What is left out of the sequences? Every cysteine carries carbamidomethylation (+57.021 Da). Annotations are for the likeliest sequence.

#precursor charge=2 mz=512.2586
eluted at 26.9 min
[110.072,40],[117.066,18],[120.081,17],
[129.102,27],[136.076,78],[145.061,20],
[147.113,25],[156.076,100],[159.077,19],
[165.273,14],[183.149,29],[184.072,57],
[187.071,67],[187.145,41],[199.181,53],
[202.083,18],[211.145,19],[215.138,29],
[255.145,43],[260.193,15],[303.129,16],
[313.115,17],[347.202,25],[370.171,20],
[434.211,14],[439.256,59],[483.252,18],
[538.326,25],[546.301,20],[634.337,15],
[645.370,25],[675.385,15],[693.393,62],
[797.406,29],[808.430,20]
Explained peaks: 156.076 y1 +H, 255.145 y2 +V, 370.171 y3 +D, 483.252 y4 +I, 693.393 y6 +PL, 347.202 y6^2, 145.061 b2 +GS, 202.083 b3 +G, 675.385 y6-H2O, 184.072 b3-H2O, 313.115 b4-H2O, 117.066 a2, 159.077 int. GE-CO, 183.149 int. PL-CO, 187.071 int. GE, 211.145 int. PL, 439.256 int. PLID, 538.326 int. PLIDV, 110.072 imm. H
Assignment: GSGEPLIDVH
Match confidence: very strong
Next best: nothing close
Modifications: none | Chemical formula: C44H70N12O16 | Error: -0.6 ppm | Backbone bonds with an ion: 7 of 9 | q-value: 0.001 | Order taken from the database: G1-S2, P5-L6

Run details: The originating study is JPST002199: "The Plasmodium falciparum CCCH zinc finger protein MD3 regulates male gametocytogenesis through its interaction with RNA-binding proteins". Sample conditions: organism: Plasmodium falciparum. Digestion of the proteins employed trypsin. Tandem mass spectra were obtained by HCD.